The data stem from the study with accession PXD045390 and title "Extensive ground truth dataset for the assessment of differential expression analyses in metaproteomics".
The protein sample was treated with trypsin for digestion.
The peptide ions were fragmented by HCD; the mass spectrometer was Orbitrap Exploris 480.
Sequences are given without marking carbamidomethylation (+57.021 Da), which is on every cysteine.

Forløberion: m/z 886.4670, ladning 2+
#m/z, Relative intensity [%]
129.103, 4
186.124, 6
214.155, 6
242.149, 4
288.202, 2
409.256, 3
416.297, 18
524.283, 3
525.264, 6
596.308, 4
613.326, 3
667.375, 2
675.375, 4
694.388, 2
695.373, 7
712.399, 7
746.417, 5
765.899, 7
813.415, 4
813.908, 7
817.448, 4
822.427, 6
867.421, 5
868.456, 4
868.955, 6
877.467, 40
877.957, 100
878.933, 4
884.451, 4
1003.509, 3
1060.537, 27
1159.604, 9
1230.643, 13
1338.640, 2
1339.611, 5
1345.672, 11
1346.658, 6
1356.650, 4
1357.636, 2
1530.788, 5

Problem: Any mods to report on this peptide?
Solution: No, none.

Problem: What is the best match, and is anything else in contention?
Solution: QLGKDAVGDAAASGDLRK
Reliability: 99%

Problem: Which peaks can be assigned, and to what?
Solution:
y1-H2O+	129.103
GK internal	186.124
a2+	214.155
b2+	242.149
b4-H2O+	409.256
y3+	416.297
b5-H2O+	524.283
b5-NH3+	525.264
b6-NH3+	596.308
b6+	613.326
y6+	675.375
b7-H2O+	694.388
b7-NH3+	695.373
b7+	712.399
y7+	746.417
y16++	765.899
b17++	813.415
y8+	817.448
y17++	822.427
b9-NH3+	867.421
precursor-H2O++	877.467
precursor-NH3++	877.957
b9+	884.451
y10+	1003.509
y11+	1060.537
y12+	1159.604
y13+	1230.643
b15-H2O+	1338.640
b15-NH3+	1339.611
y14+	1345.672
b15+	1356.650
y16+	1530.788

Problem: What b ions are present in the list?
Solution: b2, b6, b7, b9, b15 and b17.

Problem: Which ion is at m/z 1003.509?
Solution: m/z 1003.509, ion y10+, the last 10 residues (DAAASGDLRK), charge 1+.